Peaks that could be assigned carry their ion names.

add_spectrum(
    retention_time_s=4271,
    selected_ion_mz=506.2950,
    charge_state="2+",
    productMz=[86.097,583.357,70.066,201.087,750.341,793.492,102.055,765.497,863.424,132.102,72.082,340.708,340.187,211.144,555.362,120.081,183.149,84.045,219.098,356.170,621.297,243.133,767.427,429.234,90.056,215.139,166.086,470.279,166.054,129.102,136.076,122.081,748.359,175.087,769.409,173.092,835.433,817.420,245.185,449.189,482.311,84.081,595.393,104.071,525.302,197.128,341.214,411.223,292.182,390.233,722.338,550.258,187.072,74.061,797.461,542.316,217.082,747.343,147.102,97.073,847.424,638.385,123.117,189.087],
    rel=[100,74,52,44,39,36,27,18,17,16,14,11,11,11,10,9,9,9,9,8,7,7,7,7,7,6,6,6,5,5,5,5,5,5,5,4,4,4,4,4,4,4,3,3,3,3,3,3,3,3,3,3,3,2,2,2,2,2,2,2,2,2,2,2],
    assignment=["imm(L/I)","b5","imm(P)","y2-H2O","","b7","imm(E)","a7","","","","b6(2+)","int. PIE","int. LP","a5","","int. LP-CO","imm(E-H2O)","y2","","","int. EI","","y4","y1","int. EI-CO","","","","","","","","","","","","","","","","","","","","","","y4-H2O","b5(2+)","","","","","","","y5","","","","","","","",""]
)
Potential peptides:
1) REIALPIEA (99%)
Formula: C45H78N12O14; Monoisotopic mass: 1010.5760 Da; Matched intensity: 66%; Cleavages seen: 5 of 8; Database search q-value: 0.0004; Precursor neutral mass: 1010.575 Da

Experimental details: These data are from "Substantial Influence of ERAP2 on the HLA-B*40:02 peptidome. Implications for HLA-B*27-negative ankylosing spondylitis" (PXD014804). Organism(s): Homo sapiens. The sample: strain: HMy2.C1R transfected with HLA-B*40:02; material: B lymphoblastoid cells; extract: HLA class I-bound peptides (W6/32 immunoaffinity, acid elution). The spectra come from peptides that were not subjected to protease digestion. Which instrument and fragmentation? Q Exactive and HCD.